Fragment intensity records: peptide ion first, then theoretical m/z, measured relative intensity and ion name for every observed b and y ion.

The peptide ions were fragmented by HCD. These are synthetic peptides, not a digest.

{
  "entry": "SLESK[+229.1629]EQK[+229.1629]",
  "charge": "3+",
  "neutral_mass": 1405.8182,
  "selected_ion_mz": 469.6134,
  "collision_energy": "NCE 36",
  "ms2": {"201.123": [38, "b2"], "330.166": [3, "b3"], "376.276": [57, "y1"], "495.821": [20, "y4²⁺"], "504.334": [28, "y2"], "539.337": [88, "y5²⁺"], "603.858": [100, "y6²⁺"], "633.377": [30, "y3"], "903.498": [3, "b6"], "1031.557": [5, "b7"]}
}

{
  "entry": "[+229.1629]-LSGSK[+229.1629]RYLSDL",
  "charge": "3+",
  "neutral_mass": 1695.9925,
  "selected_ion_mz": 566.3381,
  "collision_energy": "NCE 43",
  "ms2": {"132.102": [59, "y1"], "247.129": [49, "y2"], "334.161": [13, "y3"], "343.254": [100, "b1"], "430.286": [44, "b2"], "466.302": [100, "b5²⁺"], "487.308": [54, "b3"], "544.353": [5, "b6²⁺"], "562.337": [5, "y7²⁺"], "574.340": [21, "b4"], "605.853": [5, "y8²⁺"], "625.885": [5, "b7²⁺"], "634.364": [15, "y9²⁺"], "677.880": [62, "y10²⁺"], "725.943": [5, "b9²⁺"], "766.409": [5, "y6"], "1354.753": [5, "y10"]}
}

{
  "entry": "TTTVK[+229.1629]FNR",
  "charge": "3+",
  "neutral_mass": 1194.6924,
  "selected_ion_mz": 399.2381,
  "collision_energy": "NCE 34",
  "ms2": {"175.119": [8, "y1"], "203.103": [10, "b2"], "289.162": [3, "y2"], "397.248": [38, "y4²⁺"], "436.230": [11, "y3"], "446.782": [35, "y5²⁺"], "497.306": [100, "y6²⁺"], "547.830": [27, "y7²⁺"]}
}

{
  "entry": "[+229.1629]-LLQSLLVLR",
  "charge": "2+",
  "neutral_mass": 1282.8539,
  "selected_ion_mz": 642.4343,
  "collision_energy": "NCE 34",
  "ms2": {"175.119": [100, "y1"], "288.203": [11, "y2"], "343.254": [78, "b1"], "387.271": [8, "y3"], "456.338": [35, "b2"], "500.355": [7, "y4"], "584.397": [22, "b3"], "613.440": [7, "y5"], "671.429": [29, "b4"], "700.472": [24, "y6"], "784.513": [47, "b5"], "828.530": [31, "y7"], "897.597": [61, "b6"], "941.614": [60, "y8"], "996.665": [44, "b7"], "1109.750": [20, "b8"]}
}

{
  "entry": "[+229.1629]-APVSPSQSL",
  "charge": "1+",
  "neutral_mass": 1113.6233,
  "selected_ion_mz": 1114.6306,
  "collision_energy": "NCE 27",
  "ms2": {"301.207": [50, "b1"], "347.193": [2, "y3"], "398.260": [5, "b2"], "434.225": [1, "y4"], "497.328": [51, "b3"], "531.277": [42, "y5"], "584.361": [100, "b4"], "618.309": [23, "y6"], "681.413": [1, "b5"], "768.445": [10, "b6"], "814.430": [97, "y8"], "896.504": [25, "b7"], "983.536": [18, "b8"]}
}

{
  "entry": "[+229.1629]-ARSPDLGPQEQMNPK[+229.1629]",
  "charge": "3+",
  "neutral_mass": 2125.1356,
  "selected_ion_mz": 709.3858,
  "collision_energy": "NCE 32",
  "ms2": {"237.168": [9, "y2²⁺"], "376.276": [32, "y1"], "378.714": [57, "b5²⁺"], "435.256": [7, "b6²⁺"], "463.766": [12, "b7²⁺"], "473.328": [100, "y2"], "512.293": [11, "b8²⁺"], "576.322": [27, "b9²⁺"], "587.371": [35, "y3"], "600.816": [6, "y8²⁺"], "640.843": [60, "b10²⁺"], "704.873": [66, "b11²⁺"], "718.412": [36, "y4"], "756.420": [19, "b5"], "770.393": [34, "b12²⁺"], "827.414": [57, "b13²⁺"], "846.471": [17, "y5"], "926.526": [14, "b7"], "975.513": [12, "y6"], "1280.680": [6, "b10"], "1370.730": [11, "y10"]}
}

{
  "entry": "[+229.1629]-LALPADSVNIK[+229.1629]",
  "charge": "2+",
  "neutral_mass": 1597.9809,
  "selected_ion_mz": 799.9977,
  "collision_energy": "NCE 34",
  "ms2": {"343.254": [37, "b1"], "376.276": [31, "y1"], "414.291": [82, "b2"], "489.360": [11, "y2"], "527.375": [100, "b3"], "536.814": [5, "y8²⁺"], "593.356": [2, "y9²⁺"], "603.403": [17, "y3"], "624.428": [1, "b4"], "695.465": [3, "b5"], "702.471": [4, "y4"], "789.503": [29, "y5"], "810.492": [21, "b6"], "897.524": [4, "b7"], "904.530": [5, "y6"], "975.567": [3, "y7"], "996.593": [3, "b8"], "1072.620": [54, "y8"], "1110.636": [5, "b9"], "1185.704": [7, "y9"], "1223.720": [3, "b10"], "1256.741": [10, "y10"]}
}